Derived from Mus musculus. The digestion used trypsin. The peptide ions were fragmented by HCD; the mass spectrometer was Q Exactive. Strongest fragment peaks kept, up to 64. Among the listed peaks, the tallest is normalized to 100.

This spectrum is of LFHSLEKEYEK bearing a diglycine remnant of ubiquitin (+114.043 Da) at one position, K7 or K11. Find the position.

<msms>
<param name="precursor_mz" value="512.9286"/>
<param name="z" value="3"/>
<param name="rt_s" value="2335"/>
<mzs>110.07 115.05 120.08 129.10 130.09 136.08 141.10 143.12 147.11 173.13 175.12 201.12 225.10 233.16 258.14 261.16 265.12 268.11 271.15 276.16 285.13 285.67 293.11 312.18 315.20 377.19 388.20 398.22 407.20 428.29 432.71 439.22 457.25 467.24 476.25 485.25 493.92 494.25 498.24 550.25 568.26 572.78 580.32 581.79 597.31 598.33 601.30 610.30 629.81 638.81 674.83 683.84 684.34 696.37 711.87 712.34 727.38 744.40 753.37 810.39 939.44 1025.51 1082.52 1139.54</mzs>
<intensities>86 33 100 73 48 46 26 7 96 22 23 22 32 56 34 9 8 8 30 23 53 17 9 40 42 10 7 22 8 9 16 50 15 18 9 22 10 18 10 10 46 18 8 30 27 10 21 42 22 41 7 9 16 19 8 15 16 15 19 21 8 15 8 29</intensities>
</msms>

The observation of y1+ at 147.11, y3+ at 439.22 and y4+ at 568.26 is consistent with K7 and inconsistent with K11. Site = K7; peptide = LFHSLEK[GG]EYEK.

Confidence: firm
Marked peaks:
mz,ion
110.07,imm H
120.08,imm F
129.10,y1-H2O+
130.09,y1-NH3+
136.08,imm Y
147.11,y1+
173.13,int SL-CO
201.12,int SL
225.10,int HS
233.16,a2+
258.14,y2-H2O+
261.16,b2+
265.12,int EY-CO
276.16,y2+
285.13,int FH
293.11,int EY
398.22,b3+
439.22,y3+
467.24,b4-H2O+
485.25,b4+
550.25,y4-H2O+
568.26,y4+
580.32,b5-H2O+
598.33,b5+
629.81,y9-H2O++
638.81,y9++
712.34,y10++
727.38,b6+
810.39,y5+
939.44,y6+